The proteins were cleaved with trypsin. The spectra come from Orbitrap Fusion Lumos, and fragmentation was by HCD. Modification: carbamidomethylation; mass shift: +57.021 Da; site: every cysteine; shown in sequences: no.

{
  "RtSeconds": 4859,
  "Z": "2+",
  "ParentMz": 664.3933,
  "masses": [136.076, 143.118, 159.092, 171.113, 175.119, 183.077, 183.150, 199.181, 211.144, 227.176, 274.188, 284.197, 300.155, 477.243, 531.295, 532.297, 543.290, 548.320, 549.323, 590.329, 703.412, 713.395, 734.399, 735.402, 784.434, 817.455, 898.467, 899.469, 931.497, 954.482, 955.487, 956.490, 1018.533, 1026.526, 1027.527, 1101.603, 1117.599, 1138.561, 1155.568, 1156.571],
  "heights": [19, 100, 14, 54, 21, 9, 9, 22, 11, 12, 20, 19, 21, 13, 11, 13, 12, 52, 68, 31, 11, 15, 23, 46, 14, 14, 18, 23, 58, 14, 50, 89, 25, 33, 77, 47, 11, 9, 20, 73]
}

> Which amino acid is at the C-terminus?
Arginine, written R.

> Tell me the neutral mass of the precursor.
The value is 1326.772 Da, the product of (m/z − 1.00728) and 2.

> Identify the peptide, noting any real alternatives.
- LLGINNIINSTR - very likely

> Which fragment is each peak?
175.12 is y_1; 199.18 is a_2; 227.18 is b_2; 284.20 is b_3; 477.24 is y_4; 590.33 is y_5; 703.41 is y_6; 817.46 is y_7; 931.50 is y_8; 1101.60 is y_10
Probably mixed in: AVEAGYWPLYR/2 at m/z 662.84, with 171.11 is b_2; 300.16 is b_3; 548.32 is y_4; 734.40 is y_5; 954.48 is y_7